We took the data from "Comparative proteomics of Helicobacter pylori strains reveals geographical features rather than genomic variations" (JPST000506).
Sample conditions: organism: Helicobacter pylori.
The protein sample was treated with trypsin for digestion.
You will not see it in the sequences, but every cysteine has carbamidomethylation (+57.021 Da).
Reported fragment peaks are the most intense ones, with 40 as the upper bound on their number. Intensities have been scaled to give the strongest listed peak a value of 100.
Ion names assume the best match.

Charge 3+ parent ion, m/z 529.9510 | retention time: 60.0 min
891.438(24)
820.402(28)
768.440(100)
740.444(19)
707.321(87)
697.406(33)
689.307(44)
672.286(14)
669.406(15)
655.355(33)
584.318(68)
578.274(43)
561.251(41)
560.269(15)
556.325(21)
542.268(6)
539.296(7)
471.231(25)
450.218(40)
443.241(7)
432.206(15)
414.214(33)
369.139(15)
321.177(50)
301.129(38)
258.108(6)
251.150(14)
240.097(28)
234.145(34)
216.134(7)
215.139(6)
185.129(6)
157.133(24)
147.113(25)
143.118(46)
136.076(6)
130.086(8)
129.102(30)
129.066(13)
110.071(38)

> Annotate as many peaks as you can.
y1	147.11
y2	234.15
y3	321.18
y4	450.22
y5	578.27
y6	707.32
y7	820.40
y8	891.44
b4	471.23
b5	584.32
b6	697.41
b7	768.44
y1-18	129.10
y1-17	130.09
y2-18	216.13
y4-18	432.21
y5-18	560.27
y5-17	561.25
y6-18	689.31
a2	143.12
a4	443.24
a5	556.33
a6	669.41
a7	740.44
int. IA-28	157.13
int. IA	185.13
int. EQ-18	240.10
int. HL	251.15
int. EQ	258.11
int. YH	301.13
int. LYH	414.21
immonium H	110.07
immonium Y	136.08

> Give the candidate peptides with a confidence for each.
GLYHLIAIEQESSK 99%